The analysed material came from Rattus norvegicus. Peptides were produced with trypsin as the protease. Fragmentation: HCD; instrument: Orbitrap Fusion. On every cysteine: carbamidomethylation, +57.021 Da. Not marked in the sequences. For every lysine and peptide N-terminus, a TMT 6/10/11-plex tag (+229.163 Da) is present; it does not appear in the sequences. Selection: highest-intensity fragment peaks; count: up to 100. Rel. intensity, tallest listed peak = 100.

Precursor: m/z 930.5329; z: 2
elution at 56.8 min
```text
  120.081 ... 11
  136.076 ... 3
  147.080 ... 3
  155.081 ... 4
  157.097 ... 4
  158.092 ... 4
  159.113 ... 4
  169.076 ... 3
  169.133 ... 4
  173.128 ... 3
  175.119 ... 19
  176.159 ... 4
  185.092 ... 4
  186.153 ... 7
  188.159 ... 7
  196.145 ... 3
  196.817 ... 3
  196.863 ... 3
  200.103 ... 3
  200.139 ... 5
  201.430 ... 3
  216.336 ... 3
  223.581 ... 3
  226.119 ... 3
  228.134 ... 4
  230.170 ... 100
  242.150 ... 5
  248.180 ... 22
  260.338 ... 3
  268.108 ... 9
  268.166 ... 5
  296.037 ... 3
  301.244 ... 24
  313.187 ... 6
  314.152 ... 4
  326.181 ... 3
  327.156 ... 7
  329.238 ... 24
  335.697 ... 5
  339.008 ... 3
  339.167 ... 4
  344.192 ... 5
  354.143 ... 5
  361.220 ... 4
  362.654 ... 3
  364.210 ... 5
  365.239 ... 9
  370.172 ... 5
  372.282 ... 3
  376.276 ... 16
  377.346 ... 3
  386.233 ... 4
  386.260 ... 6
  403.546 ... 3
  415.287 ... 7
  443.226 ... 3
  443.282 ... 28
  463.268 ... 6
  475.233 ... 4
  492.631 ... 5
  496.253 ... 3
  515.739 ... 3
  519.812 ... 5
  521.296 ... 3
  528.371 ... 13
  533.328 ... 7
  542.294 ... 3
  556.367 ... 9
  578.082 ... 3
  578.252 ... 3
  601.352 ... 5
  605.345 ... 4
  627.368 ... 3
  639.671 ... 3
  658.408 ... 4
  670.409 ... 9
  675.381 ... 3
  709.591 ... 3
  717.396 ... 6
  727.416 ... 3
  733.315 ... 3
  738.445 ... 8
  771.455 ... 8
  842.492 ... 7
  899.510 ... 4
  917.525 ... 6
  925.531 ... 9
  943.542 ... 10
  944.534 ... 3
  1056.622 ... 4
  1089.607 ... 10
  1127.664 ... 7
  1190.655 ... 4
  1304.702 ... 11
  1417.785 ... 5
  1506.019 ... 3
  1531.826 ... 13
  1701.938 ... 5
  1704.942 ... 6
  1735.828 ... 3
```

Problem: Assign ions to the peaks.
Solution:
158.092 → y(1)-NH3
175.119 → y(1)
230.170 → whole tag
301.244 → a(1)
313.187 → internal LAQ
329.238 → b(1)
344.192 → y(3)-NH3
361.220 → y(3)
415.287 → a(2)
443.226 → internal NINT
443.282 → b(2)
475.233 → y(4)-NH3
528.371 → a(3)
556.367 → b(3)
605.345 → y(5)
670.409 → b(4)
771.455 → b(5)
842.492 → b(6)
899.510 → y(8)-H2O
917.525 → y(8)
925.531 → b(7)-H2O
943.542 → b(7)
1056.622 → b(8)
1089.607 → y(10)
1127.664 → b(9)
1190.655 → y(11)
1304.702 → y(12)
1417.785 → y(13)
1531.826 → y(14)

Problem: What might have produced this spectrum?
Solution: VNINTATLAQLMSVR (confidence 99%)

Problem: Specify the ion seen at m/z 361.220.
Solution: Identity of m/z 361.220: y(3) - the last 3 residues (SVR), charge 1+.

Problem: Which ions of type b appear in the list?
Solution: b1, b2, b3, b4, b5, b6, b7, b8 and b9.